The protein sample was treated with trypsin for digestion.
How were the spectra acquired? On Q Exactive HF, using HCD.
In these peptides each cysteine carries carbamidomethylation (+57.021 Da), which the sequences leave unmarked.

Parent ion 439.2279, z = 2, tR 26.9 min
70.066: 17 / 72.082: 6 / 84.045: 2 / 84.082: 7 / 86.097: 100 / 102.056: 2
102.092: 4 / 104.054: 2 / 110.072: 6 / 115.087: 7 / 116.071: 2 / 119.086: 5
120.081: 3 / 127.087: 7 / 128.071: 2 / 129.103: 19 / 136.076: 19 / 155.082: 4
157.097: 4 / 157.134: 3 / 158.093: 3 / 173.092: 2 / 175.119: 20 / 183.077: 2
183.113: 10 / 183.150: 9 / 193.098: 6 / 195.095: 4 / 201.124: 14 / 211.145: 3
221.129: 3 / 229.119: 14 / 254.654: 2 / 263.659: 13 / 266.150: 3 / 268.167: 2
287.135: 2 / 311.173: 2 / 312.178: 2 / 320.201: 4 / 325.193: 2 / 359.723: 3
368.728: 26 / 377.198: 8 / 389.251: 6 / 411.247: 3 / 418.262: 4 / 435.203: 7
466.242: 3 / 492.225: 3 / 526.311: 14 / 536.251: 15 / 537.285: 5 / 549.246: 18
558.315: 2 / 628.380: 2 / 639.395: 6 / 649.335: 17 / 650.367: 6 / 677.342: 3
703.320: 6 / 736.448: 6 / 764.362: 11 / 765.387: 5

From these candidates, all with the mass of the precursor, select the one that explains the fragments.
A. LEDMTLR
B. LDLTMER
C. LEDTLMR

Option B, LDLTMER.

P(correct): 98%
Fragment annotation: Imm-L/I at 86.097; y1+ at 175.119; y5+ at 649.335; y4+ at 536.251; b2+ at 229.119; a2+ at 201.124; y6+ at 764.362; y3+ at 435.203; y1-NH3+ at 158.093; y2-NH3+ at 287.135; Imm-E at 102.056; Imm-E-H2O at 84.045; Imm-M at 104.054